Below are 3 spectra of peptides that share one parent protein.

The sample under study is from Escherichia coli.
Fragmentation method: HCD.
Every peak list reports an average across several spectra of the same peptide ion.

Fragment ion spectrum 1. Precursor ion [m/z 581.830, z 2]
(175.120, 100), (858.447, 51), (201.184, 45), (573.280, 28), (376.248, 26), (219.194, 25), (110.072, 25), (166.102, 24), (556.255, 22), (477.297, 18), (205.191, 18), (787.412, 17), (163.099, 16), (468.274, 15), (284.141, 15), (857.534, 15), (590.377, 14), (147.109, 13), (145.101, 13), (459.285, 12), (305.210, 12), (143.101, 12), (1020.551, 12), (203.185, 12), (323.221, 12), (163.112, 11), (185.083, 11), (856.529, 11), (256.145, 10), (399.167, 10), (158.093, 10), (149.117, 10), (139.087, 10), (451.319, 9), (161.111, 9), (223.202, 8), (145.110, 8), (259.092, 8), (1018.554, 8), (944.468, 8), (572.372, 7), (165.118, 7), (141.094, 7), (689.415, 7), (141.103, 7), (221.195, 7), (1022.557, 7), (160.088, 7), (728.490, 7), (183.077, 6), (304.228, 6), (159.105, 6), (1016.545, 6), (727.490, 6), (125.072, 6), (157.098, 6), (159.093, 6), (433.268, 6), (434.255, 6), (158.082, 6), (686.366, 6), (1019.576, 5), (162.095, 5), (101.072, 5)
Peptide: [+304.2054]-ATIPWDR
Estimated confidence: 98%
Fragment assignments:
(175.120, 100) y1, (858.447, 51) n/a, (201.184, 45) n/a, (573.280, 28) y4, (376.248, 26) b1, (219.194, 25) n/a, (110.072, 25) n/a, (166.102, 24) n/a, (556.255, 22) y4-NH3, (477.297, 18) b2, (205.191, 18) n/a, (787.412, 17) y6, (163.099, 16) n/a, (468.274, 15) n/a, (284.141, 15) n/a, (857.534, 15) n/a, (590.377, 14) b3, (147.109, 13) n/a, (145.101, 13) n/a, (459.285, 12) b2-H2O, (305.210, 12) intact tag, (143.101, 12) n/a, (1020.551, 12) n/a, (203.185, 12) n/a, (323.221, 12) n/a, (163.112, 11) n/a, (185.083, 11) n/a, (856.529, 11) n/a, (256.145, 10) n/a, (399.167, 10) internal-PWD, (158.093, 10) y1-NH3, (149.117, 10) n/a, (139.087, 10) n/a, (451.319, 9) n/a, (161.111, 9) n/a, (223.202, 8) n/a, (145.110, 8) n/a, (259.092, 8) n/a, (1018.554, 8) n/a, (944.468, 8) n/a, (572.372, 7) b3-H2O, (165.118, 7) n/a, (141.094, 7) n/a, (689.415, 7) n/a, (141.103, 7) n/a, (221.195, 7) n/a, (1022.557, 7) n/a, (160.088, 7) n/a, (728.490, 7) n/a, (183.077, 6) n/a, (304.228, 6) n/a, (159.105, 6) n/a, (1016.545, 6) n/a, (727.490, 6) n/a, (125.072, 6) n/a, (157.098, 6) n/a, (159.093, 6) immonium W, (433.268, 6) n/a, (434.255, 6) n/a, (158.082, 6) n/a, (686.366, 6) y5, (1019.576, 5) n/a, (162.095, 5) n/a, (101.072, 5) n/a

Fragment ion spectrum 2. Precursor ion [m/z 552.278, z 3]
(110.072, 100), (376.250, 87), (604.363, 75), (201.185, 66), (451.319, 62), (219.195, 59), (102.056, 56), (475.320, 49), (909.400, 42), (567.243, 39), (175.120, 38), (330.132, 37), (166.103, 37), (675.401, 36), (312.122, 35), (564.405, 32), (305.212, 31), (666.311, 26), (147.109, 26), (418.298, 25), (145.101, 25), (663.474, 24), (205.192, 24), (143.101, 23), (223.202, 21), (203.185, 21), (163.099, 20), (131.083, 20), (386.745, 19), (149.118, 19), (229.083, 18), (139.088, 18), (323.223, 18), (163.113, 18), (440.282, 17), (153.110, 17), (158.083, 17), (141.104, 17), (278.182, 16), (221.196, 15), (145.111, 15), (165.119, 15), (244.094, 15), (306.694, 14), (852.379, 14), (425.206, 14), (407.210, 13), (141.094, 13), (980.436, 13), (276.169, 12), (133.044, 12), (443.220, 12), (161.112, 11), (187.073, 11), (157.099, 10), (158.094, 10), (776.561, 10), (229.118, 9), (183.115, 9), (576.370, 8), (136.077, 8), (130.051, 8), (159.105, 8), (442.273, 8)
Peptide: [+304.2054]-AVEAAGGEVC[+57.0215]MTR
Estimated confidence: 99%
Fragment assignments:
(110.072, 100) n/a, (376.250, 87) b1, (604.363, 75) b3, (201.185, 66) n/a, (451.319, 62) n/a, (219.195, 59) n/a, (102.056, 56) immonium E, (475.320, 49) b2, (909.400, 42) y8, (567.243, 39) y4, (175.120, 38) y1, (330.132, 37) n/a, (166.103, 37) n/a, (675.401, 36) b4, (312.122, 35) n/a, (564.405, 32) n/a, (305.212, 31) intact tag, (666.311, 26) y5, (147.109, 26) n/a, (418.298, 25) n/a, (145.101, 25) n/a, (663.474, 24) n/a, (205.192, 24) n/a, (143.101, 23) n/a, (223.202, 21) n/a, (203.185, 21) n/a, (163.099, 20) n/a, (131.083, 20) n/a, (386.745, 19) n/a, (149.118, 19) n/a, (229.083, 18) n/a, (139.088, 18) n/a, (323.223, 18) n/a, (163.113, 18) n/a, (440.282, 17) n/a, (153.110, 17) n/a, (158.083, 17) n/a, (141.104, 17) n/a, (278.182, 16) n/a, (221.196, 15) n/a, (145.111, 15) n/a, (165.119, 15) n/a, (244.094, 15) internal-GGE, (306.694, 14) n/a, (852.379, 14) y7, (425.206, 14) n/a, (407.210, 13) y3, (141.094, 13) n/a, (980.436, 13) y9, (276.169, 12) y2, (133.044, 12) immonium C(cam), (443.220, 12) n/a, (161.112, 11) n/a, (187.073, 11) n/a, (157.099, 10) n/a, (158.094, 10) y1-NH3, (776.561, 10) n/a, (229.118, 9) n/a, (183.115, 9) n/a, (576.370, 8) a3, (136.077, 8) n/a, (130.051, 8) n/a, (159.105, 8) n/a, (442.273, 8) n/a

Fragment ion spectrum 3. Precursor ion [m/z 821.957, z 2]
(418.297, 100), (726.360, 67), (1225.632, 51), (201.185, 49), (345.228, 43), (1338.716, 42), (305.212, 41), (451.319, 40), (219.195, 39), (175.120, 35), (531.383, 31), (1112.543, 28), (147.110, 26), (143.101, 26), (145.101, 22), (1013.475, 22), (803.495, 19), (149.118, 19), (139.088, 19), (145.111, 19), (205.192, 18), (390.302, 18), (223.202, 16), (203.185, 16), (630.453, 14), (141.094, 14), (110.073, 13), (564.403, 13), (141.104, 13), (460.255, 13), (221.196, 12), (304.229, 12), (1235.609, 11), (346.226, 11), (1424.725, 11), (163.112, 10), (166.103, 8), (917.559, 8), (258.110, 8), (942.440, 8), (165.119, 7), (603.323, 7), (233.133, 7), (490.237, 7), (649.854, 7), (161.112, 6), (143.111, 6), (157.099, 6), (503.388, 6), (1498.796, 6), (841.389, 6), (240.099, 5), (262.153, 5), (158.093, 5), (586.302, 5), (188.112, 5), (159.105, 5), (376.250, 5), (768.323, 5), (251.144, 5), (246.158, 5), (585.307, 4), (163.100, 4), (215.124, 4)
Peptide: [+304.2054]-IIVATDHEDVAR
Estimated confidence: 99%
Fragment assignments:
(418.297, 100) b1, (726.360, 67) y6, (1225.632, 51) y11, (201.185, 49) n/a, (345.228, 43) y3, (1338.716, 42) n/a, (305.212, 41) intact tag, (451.319, 40) n/a, (219.195, 39) n/a, (175.120, 35) y1, (531.383, 31) b2, (1112.543, 28) y10, (147.110, 26) n/a, (143.101, 26) n/a, (145.101, 22) n/a, (1013.475, 22) y9, (803.495, 19) n/a, (149.118, 19) n/a, (139.088, 19) n/a, (145.111, 19) n/a, (205.192, 18) n/a, (390.302, 18) a1, (223.202, 16) n/a, (203.185, 16) n/a, (630.453, 14) b3, (141.094, 14) n/a, (110.073, 13) immonium H, (564.403, 13) n/a, (141.104, 13) n/a, (460.255, 13) y4, (221.196, 12) n/a, (304.229, 12) n/a, (1235.609, 11) n/a, (346.226, 11) y3 M+1, (1424.725, 11) n/a, (163.112, 10) n/a, (166.103, 8) n/a, (917.559, 8) b6, (258.110, 8) n/a, (942.440, 8) y8, (165.119, 7) n/a, (603.323, 7) n/a, (233.133, 7) n/a, (490.237, 7) n/a, (649.854, 7) b9²⁺, (161.112, 6) n/a, (143.111, 6) n/a, (157.099, 6) n/a, (503.388, 6) a2, (1498.796, 6) n/a, (841.389, 6) y7, (240.099, 5) n/a, (262.153, 5) n/a, (158.093, 5) y1-NH3, (586.302, 5) n/a, (188.112, 5) n/a, (159.105, 5) n/a, (376.250, 5) n/a, (768.323, 5) n/a, (251.144, 5) n/a, (246.158, 5) y2, (585.307, 4) n/a, (163.100, 4) n/a, (215.124, 4) n/a

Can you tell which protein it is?
3-deoxy-manno-octulosonate cytidylyltransferase (kdsB, P04951).

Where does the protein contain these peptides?
IIVATDHEDVAR (45-56), AVEAAGGEVCMTR (57-69), ATIPWDR (158-164).

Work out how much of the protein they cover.
A total of 32 of 248 residues (13%).